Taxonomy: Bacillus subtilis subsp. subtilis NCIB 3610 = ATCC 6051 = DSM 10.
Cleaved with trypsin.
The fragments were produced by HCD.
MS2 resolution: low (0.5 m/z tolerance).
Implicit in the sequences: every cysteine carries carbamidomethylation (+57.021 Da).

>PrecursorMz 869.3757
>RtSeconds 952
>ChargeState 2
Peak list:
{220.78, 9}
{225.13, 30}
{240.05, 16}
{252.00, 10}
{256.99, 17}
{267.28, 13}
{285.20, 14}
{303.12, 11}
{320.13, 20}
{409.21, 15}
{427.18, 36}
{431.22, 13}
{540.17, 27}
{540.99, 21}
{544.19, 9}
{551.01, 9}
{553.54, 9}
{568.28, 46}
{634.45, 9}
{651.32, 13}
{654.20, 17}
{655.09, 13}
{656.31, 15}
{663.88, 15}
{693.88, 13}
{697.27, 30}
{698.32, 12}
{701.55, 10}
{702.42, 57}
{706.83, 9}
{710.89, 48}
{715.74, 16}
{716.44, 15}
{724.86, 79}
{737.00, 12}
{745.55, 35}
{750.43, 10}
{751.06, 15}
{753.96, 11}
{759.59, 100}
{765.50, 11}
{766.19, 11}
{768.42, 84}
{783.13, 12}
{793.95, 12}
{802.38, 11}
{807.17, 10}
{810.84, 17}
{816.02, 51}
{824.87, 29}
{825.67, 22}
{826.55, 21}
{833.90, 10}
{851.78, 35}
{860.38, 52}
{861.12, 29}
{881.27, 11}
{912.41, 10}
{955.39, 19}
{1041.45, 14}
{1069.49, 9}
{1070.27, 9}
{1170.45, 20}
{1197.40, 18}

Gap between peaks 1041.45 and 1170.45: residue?
Gap: 129.00 | Match: glutamate (E) | Residue mass: 129.04

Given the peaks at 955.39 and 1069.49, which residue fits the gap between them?
A difference of 114.10 is observed; it matches asparagine (N), residue mass 114.04.

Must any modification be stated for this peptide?
No reportable modification.

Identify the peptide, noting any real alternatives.
  SSQQHEEENQNHSIA (confidence 99%)

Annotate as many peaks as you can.
303.12 (b3), 409.21 (y4-H2O), 427.18 (y4), 431.22 (b4), 540.17 (a5), 568.28 (b5), 651.32 (y6-H2O), 697.27 (b6), 698.32 (b6 isotope), 724.86 (b12++), 768.42 (b13++), 860.38 (precursor-H2O++), 912.41 (y8), 955.39 (b8), 1041.45 (y9), 1069.49 (b9), 1170.45 (y10), 1197.40 (b10)

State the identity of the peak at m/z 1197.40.
At m/z 1197.40: b10, corresponding to the first 10 residues (SSQQHEEENQ), charge 1+.

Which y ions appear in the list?
y4, y8, y9 and y10.

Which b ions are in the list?
b3, b4, b5, b6, b8, b9, b10, b12 and b13.